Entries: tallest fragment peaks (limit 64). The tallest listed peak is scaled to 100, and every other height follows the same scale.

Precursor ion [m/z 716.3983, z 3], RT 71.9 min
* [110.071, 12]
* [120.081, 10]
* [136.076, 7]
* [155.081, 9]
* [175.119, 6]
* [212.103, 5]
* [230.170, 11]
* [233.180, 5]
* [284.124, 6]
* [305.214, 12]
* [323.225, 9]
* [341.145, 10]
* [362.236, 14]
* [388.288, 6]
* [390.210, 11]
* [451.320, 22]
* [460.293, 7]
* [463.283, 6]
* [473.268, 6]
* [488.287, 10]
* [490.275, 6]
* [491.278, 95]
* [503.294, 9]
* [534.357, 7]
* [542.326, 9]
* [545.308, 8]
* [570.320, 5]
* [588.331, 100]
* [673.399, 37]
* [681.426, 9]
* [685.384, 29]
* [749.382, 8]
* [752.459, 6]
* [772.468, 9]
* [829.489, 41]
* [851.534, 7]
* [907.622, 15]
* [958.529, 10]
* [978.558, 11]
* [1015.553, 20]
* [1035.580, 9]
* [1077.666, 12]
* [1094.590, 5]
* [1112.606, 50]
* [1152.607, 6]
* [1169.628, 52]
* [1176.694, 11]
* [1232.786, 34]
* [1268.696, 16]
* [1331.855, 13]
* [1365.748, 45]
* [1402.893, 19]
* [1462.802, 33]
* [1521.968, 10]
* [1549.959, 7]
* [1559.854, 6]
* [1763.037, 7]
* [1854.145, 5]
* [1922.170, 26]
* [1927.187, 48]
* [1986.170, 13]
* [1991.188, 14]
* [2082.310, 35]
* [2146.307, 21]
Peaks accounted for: 155.081: internal GP, 175.119: y1, 212.103: internal GPG, 284.124: internal PGE, 305.214: whole tag, 341.145: internal GPGE, 362.236: b1, 390.210: y4, 463.283: a2, 473.268: b2-H2O, 488.287: internal PPPPV, 491.278: b2, 503.294: y5, 545.308: internal PPPPVG, 570.320: b3-H2O, 588.331: b3, 673.399: y7, 685.384: b4, 772.468: y8, 829.489: y9, 958.529: y10, 978.558: b7, 1015.553: y11, 1035.580: b8, 1094.590: y12-H2O, 1112.606: y12, 1152.607: y13-NH3, 1169.628: y13, 1268.696: y14, 1365.748: y15, 1462.802: y16, 1559.854: y17
Proposed peptides:
* (tmtpro)-GEPPPPVGPGEGVGLLGTGR 99%
Mods: a TMTpro tag on the N-terminus | Error: +1.1 ppm | Share of listed intensity explained: 61% | Backbone bonds with an ion: 16 of 19 | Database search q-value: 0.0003 | Taxon: Rattus norvegicus | Order not shown by the fragments: G14-L15, G17-G19

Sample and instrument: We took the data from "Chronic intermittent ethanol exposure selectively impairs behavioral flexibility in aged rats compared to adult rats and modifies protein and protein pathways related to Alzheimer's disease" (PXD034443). Organism: Rattus norvegicus. Sample details: material: hippocampus; time: young adult (8 weeks old at start); tmt mix: ethanol gavage and water gavage rats; fraction: 20. Protease: trypsin. Acquisition was done on Q Exactive HF.